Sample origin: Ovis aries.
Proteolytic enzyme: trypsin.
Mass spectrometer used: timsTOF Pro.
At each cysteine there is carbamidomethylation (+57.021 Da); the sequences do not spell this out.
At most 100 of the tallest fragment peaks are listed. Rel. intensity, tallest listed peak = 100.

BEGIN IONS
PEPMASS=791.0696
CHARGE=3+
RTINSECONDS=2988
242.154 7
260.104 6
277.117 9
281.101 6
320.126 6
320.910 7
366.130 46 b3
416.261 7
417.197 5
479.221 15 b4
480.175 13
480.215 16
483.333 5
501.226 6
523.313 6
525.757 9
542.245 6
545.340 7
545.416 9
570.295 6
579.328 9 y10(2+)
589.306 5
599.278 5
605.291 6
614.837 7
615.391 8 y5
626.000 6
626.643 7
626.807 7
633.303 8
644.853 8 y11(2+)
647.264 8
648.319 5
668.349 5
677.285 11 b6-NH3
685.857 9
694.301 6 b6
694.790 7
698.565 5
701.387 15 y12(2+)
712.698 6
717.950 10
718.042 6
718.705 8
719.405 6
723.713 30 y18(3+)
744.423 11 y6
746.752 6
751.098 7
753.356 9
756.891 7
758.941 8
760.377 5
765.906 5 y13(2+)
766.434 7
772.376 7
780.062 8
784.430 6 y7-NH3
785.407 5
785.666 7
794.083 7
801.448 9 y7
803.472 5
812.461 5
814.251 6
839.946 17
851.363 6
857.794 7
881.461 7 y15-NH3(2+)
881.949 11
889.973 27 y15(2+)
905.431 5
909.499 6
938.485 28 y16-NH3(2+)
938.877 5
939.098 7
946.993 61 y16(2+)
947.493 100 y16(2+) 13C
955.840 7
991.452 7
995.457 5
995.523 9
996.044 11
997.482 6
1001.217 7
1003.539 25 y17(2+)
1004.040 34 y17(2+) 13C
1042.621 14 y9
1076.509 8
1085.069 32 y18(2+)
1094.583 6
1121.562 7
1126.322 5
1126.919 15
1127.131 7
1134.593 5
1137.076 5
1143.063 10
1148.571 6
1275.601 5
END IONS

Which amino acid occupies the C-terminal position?
Lysine (K)

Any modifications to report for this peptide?
Modifications to report: none.

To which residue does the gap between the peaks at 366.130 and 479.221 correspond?
Observed 113.091, residue mass 113.084, matched to leucine or isoleucine (L/I).

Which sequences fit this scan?
#1 SDYLNTFELMDKLGENLQLK 99%